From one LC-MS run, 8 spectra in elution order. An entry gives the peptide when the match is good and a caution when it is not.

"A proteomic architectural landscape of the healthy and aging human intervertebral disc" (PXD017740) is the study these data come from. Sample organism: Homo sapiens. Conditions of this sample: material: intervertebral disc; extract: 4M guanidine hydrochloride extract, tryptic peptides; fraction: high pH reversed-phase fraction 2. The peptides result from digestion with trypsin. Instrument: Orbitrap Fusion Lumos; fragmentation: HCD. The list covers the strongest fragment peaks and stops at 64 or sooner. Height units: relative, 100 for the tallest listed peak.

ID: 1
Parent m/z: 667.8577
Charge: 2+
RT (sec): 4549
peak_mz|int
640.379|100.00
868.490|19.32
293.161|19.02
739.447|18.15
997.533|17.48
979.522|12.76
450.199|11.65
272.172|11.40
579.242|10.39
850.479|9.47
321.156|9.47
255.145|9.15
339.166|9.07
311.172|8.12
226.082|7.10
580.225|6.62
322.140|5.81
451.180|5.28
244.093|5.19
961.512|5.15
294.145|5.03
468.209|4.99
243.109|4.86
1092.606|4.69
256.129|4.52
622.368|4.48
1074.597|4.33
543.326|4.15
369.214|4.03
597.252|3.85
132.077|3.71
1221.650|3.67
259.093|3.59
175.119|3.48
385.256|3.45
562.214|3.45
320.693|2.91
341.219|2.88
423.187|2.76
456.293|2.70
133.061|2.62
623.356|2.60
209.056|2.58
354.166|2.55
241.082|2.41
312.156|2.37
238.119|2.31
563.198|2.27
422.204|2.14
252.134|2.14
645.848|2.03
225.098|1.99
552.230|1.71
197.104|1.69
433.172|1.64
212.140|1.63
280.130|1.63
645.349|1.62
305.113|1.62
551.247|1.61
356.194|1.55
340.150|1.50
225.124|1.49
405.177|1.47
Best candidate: NQLE(-h2o)EVPSALPR
Chance of being right: 85%
Also possible: none
Source protein: Prolargin (PRELP, P51888) | Taxon: Homo sapiens
Interpreted peaks: 175.119 (y1), 272.172 (y2), 385.256 (y3), 456.293 (y4), 543.326 (y5), 640.379 (y6), 320.693 (y6++), 739.447 (y7), 868.490 (y8), 979.522 (y9), 1092.606 (y10), 243.109 (b2), 356.194 (b3), 255.145 (y2-NH3), 622.368 (y6-H2O), 623.356 (y6-NH3), 850.479 (y8-H2O), 961.512 (y9-H2O), 1074.597 (y10-H2O), 225.098 (b2-H2O), 226.082 (b2-NH3), 339.166 (b3-NH3), 450.199 (b4-NH3), 579.242 (b5-NH3), 225.124 (LE(-h2o) internal), 238.119 (PSA-H2O internal), 241.082 (E(-h2o)E internal), 256.129 (PSA internal), 322.140 (E(-h2o)EV-H2O internal), 340.150 (E(-h2o)EV internal), 354.166 (LE(-h2o)E internal), 369.214 (PSAL internal)

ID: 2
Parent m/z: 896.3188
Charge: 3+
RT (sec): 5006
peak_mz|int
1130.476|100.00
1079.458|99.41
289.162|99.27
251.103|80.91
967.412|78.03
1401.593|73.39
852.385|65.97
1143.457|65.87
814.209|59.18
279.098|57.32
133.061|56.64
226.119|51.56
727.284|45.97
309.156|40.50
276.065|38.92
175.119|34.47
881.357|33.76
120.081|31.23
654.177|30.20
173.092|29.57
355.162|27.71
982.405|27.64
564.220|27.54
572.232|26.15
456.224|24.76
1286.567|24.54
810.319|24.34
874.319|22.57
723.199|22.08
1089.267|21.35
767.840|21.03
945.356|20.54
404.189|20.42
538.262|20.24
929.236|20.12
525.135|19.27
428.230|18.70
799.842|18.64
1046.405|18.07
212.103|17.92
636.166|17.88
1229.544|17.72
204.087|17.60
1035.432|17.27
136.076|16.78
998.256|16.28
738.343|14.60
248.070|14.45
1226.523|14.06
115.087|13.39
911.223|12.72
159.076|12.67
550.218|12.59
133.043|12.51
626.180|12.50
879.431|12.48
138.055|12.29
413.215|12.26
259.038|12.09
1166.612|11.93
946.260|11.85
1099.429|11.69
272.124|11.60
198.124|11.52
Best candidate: DC(cam)PQEC(cam)DC(cam)PPNFPTAM(ox)YC(cam)DNR with an aluminium ion in place of three protons (+23.958 Da); the site is not settled
Chance of being right: 90%
Also possible: none
Source protein: Fibromodulin (FMOD, Q06828) | Taxon: Homo sapiens
Interpreted peaks: 175.119 (y1), 289.162 (y2), 404.189 (y3), 564.220 (y4), 727.284 (y5), 874.319 (y6), 945.356 (y7), 1046.405 (y8), 1143.457 (y9), 572.232 (y9++), 799.842 (y13++), 276.065 (b2), 654.177 (b5), 814.209 (b6), 929.236 (b7), 1089.267 (b8), 810.319 (y6-CH4SO), 881.357 (y7-CH4SO), 982.405 (y8-CH4SO), 1079.458 (y9-CH4SO), 1226.523 (y10-CH4SO), 767.840 (y13-CH4SO++), 636.166 (b5-H2O), 911.223 (b7-H2O), 248.070 (a2), 626.180 (a5), 309.156 (PPN internal), 456.224 (PPNF internal), 120.081 (imm F), 133.043 (imm C(cam)), 136.076 (imm Y)

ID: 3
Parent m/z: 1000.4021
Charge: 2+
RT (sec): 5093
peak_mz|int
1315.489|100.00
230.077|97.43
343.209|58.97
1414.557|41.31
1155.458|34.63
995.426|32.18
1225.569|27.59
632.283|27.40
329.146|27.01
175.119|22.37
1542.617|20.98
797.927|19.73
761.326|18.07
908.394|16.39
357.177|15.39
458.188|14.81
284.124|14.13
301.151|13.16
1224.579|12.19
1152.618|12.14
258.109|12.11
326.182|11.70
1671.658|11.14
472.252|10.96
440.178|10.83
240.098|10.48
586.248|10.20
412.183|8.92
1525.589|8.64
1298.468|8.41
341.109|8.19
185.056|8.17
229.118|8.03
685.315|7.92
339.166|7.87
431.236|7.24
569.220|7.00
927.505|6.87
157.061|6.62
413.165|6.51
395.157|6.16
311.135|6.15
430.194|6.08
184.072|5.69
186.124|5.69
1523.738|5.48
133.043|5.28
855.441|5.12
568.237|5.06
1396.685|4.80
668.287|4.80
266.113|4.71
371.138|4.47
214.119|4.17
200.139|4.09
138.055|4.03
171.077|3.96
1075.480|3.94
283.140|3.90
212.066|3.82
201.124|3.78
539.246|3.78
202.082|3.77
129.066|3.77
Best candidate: NN(deam)VEQVC(cam)C(cam)SFEC(cam)Q(deam)PAR
Chance of being right: 65%
Also possible: N(deam)NVEQVC(cam)C(cam)SFEC(cam)Q(deam)PAR - 30%
Same sequence; the site is what is uncertain.
Source protein: Collagen alpha-1(VI) chain (COL6A1, P12109) | Taxon: Homo sapiens
Interpreted peaks under the best match: 175.119 (y1), 343.209 (y3), 472.252 (y4), 632.283 (y5), 761.326 (y6), 908.394 (y7), 995.426 (y8), 1155.458 (y9), 1315.489 (y10), 1414.557 (y11), 1542.617 (y12), 1671.658 (y13), 230.077 (b2), 329.146 (b3), 458.188 (b4), 586.248 (b5), 685.315 (b6), 326.182 (y3-NH3), 1298.468 (y10-NH3), 1525.589 (y12-NH3), 212.066 (b2-H2O), 311.135 (b3-H2O), 440.178 (b4-H2O), 568.237 (b5-H2O), 569.220 (b5-NH3), 668.287 (b6-NH3), 202.082 (a2), 301.151 (a3), 430.194 (a4), 201.124 (VE-CO internal), 229.118 (VE internal), 240.098 (EQ-H2O internal), 258.109 (EQ internal), 339.166 (VEQ-H2O internal), 357.177 (VEQ internal), 133.043 (imm C(cam))

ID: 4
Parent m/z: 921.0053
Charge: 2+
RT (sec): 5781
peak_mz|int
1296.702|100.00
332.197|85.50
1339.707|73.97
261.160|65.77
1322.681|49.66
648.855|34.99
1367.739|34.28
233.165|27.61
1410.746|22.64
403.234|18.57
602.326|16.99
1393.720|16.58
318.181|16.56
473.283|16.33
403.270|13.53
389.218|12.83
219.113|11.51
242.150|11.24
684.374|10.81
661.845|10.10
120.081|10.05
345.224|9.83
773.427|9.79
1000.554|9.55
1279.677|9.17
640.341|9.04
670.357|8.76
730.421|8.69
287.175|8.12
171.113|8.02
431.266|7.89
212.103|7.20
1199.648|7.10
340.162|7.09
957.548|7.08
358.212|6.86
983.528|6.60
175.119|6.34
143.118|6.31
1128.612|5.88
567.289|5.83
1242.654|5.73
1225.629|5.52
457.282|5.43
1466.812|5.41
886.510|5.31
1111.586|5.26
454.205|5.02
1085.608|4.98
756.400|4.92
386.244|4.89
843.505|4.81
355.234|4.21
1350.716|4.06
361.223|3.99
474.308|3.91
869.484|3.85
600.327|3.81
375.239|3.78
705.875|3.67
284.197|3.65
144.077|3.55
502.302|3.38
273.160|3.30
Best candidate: LFAVAPNQNLK(carb)EQGLR
Chance of being right: 90%
Also possible: none
Source protein: Collagen alpha-2(VI) chain (COL6A2, P12110) | Taxon: Homo sapiens
Interpreted peaks: 175.119 (y1), 345.224 (y3), 473.283 (y4), 602.326 (y5), 773.427 (y6), 886.510 (y7), 1000.554 (y8), 1128.612 (y9), 1242.654 (y10), 1339.707 (y11), 670.357 (y11++), 1410.746 (y12), 705.875 (y12++), 261.160 (b2), 332.197 (b3), 431.266 (b4), 502.302 (b5), 756.400 (y6-NH3), 869.484 (y7-NH3), 983.528 (y8-NH3), 1111.586 (y9-NH3), 1225.629 (y10-NH3), 1322.681 (y11-NH3), 661.845 (y11-NH3++), 1393.720 (y12-NH3), 1350.716 (b12-H2O), 233.165 (a2), 403.270 (a4), 474.308 (a5), 143.118 (AV-CO internal), 171.113 (AV internal), 212.103 (PN internal), 219.113 (FA internal), 242.150 (AVA internal), 318.181 (FAV internal), 340.162 (PNQ internal), 389.218 (FAVA internal), 454.205 (PNQN internal), 567.289 (PNQNL internal), 120.081 (imm F)

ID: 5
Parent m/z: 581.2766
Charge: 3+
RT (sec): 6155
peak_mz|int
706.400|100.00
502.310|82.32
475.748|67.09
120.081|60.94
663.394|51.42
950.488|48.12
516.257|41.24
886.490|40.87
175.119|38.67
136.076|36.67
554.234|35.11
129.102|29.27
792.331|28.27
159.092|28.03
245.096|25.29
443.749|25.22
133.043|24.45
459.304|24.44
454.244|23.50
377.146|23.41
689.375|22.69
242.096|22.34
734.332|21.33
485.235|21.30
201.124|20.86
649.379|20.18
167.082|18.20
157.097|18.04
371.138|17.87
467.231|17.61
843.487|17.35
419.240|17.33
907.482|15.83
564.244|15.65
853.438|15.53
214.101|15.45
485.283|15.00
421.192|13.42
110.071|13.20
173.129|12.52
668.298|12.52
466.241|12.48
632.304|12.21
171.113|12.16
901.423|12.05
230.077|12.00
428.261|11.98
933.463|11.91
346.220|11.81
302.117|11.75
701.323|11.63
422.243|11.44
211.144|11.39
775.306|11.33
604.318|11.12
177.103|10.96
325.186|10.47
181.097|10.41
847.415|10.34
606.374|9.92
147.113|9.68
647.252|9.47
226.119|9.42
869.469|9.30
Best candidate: VGVNDFC(cam)PM(ox)GFGVK(carb)R
Chance of being right: 85%
Also possible: none
Source protein: Biglycan (BGN, P21810) | Taxon: Homo sapiens
Interpreted peaks: 175.119 (y1), 346.220 (y2), 502.310 (y4), 649.379 (y5), 706.400 (y6), 853.438 (y7), 950.488 (y8), 475.748 (y8++), 157.097 (b2), 485.235 (b5), 632.304 (b6), 792.331 (b7), 428.261 (y3-NH3), 485.283 (y4-NH3), 689.375 (y6-NH3), 886.490 (y8-CH4SO), 933.463 (y8-NH3), 443.749 (y8-CH4SO++), 775.306 (b7-NH3), 129.102 (a2), 230.077 (ND internal), 245.096 (PM(ox) internal), 302.117 (PM(ox)G internal), 377.146 (NDF internal), 120.081 (imm F), 133.043 (imm C(cam))

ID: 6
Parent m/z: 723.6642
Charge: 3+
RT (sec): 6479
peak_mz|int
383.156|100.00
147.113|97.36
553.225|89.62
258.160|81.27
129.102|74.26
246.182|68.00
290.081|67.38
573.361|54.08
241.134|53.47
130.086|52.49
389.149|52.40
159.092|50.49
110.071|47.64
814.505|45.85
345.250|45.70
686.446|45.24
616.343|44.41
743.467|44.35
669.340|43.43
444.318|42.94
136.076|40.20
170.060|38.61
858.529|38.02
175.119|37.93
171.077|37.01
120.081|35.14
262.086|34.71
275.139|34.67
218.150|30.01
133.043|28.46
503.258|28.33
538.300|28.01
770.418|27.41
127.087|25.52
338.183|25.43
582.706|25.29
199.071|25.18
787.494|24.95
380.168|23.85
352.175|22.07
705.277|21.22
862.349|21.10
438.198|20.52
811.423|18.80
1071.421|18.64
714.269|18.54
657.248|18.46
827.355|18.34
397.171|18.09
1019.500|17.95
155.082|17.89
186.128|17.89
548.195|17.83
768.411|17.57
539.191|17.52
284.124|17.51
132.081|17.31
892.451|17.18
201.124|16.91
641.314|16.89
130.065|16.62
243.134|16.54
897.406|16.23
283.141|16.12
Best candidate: C(cam)EVMHGIEDSEATLEVVVK and an aluminium ion in place of three protons (+23.958 Da), position not fixed by the fragments
Chance of being right: 90%
Also possible: none
Source protein: Aggrecan core protein (ACAN, P16112) | Taxon: Homo sapiens
Interpreted peaks: 147.113 (y1), 246.182 (y2), 345.250 (y3), 444.318 (y4), 573.361 (y5), 686.446 (y6), 787.494 (y7), 858.529 (y8), 290.081 (b2), 389.149 (b3), 657.248 (b5), 714.269 (b6), 827.355 (b7), 548.195 (b9++), 129.102 (y1-H2O), 130.086 (y1-NH3), 539.191 (b9-H2O++), 582.706 (b10-H2O++), 133.043 (a1), 262.086 (a2), 110.071 (imm H)

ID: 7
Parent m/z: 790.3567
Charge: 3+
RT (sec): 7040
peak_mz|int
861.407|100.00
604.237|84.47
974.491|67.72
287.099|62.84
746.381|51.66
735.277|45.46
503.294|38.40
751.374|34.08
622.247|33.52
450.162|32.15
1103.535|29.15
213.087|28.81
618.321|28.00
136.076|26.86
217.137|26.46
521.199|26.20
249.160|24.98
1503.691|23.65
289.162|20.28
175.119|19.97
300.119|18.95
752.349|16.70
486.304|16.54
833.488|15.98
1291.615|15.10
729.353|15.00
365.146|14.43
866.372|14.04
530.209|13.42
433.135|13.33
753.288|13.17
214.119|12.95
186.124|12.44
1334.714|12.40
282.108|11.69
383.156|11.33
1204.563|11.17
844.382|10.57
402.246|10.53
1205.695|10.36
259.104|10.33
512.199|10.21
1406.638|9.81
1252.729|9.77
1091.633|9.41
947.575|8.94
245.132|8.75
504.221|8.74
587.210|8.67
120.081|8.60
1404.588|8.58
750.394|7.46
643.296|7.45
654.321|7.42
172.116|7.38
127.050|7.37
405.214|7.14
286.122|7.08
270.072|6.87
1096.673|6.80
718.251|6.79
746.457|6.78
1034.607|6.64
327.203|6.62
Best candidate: (cam)-NDYATMLPDSTEIDQDTINR
Chance of being right: 75%
Also possible: none
Interpreted peaks: 175.119 (y1), 289.162 (y2), 402.246 (y3), 503.294 (y4), 618.321 (y5), 746.381 (y6), 861.407 (y7), 974.491 (y8), 1103.535 (y9), 1291.615 (y11), 1406.638 (y12), 1503.691 (y13), 752.349 (y13++), 287.099 (b2), 450.162 (b3), 521.199 (b4), 622.247 (b5), 753.288 (b6), 866.372 (b7), 729.353 (y6-NH3), 844.382 (y7-NH3), 270.072 (b2-NH3), 433.135 (b3-NH3), 604.237 (b5-H2O), 735.277 (b6-H2O), 259.104 (a2), 213.087 (PD internal), 217.137 (ML-CO internal), 245.132 (ML internal), 282.108 (PDS-H2O internal), 300.119 (PDS internal), 530.209 (PDSTE internal), 643.296 (PDSTEI internal), 136.076 (imm Y)

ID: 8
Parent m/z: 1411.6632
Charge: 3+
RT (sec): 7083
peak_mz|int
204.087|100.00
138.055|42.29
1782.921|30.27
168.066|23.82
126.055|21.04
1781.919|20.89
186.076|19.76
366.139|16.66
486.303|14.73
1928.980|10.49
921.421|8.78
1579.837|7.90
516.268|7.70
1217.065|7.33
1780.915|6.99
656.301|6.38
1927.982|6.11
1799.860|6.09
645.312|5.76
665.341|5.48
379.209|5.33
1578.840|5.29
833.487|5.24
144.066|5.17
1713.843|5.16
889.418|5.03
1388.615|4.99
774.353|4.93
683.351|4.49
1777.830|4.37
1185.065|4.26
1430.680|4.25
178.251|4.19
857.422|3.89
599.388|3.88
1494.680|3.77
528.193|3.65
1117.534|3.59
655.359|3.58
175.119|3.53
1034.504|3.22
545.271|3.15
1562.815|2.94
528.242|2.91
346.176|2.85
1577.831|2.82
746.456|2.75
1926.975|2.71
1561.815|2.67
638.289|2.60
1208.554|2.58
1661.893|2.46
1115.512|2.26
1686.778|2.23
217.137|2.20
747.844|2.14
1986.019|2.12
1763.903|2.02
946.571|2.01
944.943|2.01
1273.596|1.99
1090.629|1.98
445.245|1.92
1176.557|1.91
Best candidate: TPFVTHPGYDTGN(deam)GIQLPGTSGQQPSVGQQM(ox)IFEEHGFR selected as M+1
Chance of being right: 90%
Also possible: none
Source protein: Fibronectin (FN1, P02751) | Taxon: Homo sapiens
Interpreted peaks: 175.119 (y1), 379.209 (y3), 516.268 (y4), 645.312 (y5), 774.353 (y6), 921.421 (y7), 1034.504 (y8), 1494.680 (y12), 747.844 (y12++), 1777.830 (y15), 889.418 (y15++), 1217.065 (y22++), 346.176 (b3), 445.245 (b4), 683.351 (b6), 1115.512 (b10), 1273.596 (b12), 1388.615 (b13), 1686.778 (b16), 1799.860 (b17), 1430.680 (y12-CH4SO), 1713.843 (y15-CH4SO), 857.422 (y15-CH4SO++), 944.943 (y16-NH3++), 1185.065 (y22-CH4SO++), 1208.554 (y22-NH3++), 665.341 (b6-H2O), 655.359 (a6)